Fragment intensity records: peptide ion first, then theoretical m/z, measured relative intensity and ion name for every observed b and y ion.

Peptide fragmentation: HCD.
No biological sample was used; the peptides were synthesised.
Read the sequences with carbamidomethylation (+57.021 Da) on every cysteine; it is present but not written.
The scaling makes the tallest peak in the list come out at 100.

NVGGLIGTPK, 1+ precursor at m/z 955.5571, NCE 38
147.113 16 y1
214.119 66 b2
244.166 100 y2
271.140 13 b3
328.162 80 b4
345.213 11 y3
402.235 11 y4
441.246 37 b5
515.319 16 y5
554.330 5 b6
611.351 4 b7
742.446 7 y8

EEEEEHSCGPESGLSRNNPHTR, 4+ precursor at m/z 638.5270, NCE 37
175.119 20 y1
255.643 3 y4 2+
259.092 15 b2
276.167 7 y2
388.135 2 b3
413.226 4 y3
413.550 3 y11 3+
447.736 3 y7 2+
488.915 7 y13 3+
491.252 10 y8 2+
510.278 15 y4
547.794 4 y9 2+
576.305 40 y10 2+
619.821 100 y11 2+
624.321 5 y5
635.963 13 y17 3+
684.342 41 y12 2+
721.991 2 y19 3+
732.869 32 y13 2+
738.364 7 y6
761.379 38 y14 2+
765.005 5 y20 3+
841.395 25 y15 2+
884.911 55 y16 2+
953.440 5 y17 2+

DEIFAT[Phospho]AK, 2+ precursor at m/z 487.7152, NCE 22
147.113 4 y1
218.150 3 y2
245.077 98 b2
309.138 1 y5 2+
358.161 27 b3
365.680 18 y6 2+
399.164 6 y3
470.201 22 y4
505.229 4 b4
576.266 2 b5
617.269 100 y5
730.354 76 y6

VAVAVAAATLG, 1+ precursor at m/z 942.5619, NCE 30
171.113 12 b2
270.181 33 b3
341.218 100 b4
440.287 41 b5
511.324 59 b6
582.361 64 b7
653.398 23 b8
754.446 4 b9